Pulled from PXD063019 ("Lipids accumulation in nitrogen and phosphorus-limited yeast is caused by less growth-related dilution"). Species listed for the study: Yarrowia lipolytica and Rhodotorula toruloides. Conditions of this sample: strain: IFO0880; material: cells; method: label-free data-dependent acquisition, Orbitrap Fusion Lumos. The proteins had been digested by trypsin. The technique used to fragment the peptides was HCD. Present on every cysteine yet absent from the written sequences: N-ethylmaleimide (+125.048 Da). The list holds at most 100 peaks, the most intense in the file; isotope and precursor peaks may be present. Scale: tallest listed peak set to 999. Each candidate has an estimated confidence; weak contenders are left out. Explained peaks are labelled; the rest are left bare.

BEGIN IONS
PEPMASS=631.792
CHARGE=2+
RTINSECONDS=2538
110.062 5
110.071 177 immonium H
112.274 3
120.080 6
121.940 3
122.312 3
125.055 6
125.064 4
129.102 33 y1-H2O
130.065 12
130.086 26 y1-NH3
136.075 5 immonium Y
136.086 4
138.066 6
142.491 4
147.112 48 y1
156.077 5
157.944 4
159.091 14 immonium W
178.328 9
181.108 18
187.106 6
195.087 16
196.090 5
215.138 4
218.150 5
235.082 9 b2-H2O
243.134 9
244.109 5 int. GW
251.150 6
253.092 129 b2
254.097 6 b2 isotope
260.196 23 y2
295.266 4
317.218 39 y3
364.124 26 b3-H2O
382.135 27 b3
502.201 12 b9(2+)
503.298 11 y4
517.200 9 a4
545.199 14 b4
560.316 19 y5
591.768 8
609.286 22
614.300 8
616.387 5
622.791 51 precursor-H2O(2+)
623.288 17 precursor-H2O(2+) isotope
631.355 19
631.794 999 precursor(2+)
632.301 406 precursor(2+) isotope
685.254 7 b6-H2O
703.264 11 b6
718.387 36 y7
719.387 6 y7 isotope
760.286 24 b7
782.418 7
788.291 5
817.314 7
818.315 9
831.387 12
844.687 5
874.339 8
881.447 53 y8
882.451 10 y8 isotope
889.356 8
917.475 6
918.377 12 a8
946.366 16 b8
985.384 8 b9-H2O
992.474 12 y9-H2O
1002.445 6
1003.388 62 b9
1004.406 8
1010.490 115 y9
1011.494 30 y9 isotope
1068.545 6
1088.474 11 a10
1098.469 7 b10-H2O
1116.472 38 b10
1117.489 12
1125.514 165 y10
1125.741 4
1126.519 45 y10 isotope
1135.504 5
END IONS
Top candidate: HDEYSAGWGLK (firm, 99%)
Theoretical neutral mass: 1261.5728 Da
Share of listed intensity explained: 90%
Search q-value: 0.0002
Protein match: GPI ethanolamine phosphate transferase 1 (FGENESH: predicted gene_9.457, A0A0K3CLC2)
Taxon: Rhodotorula toruloides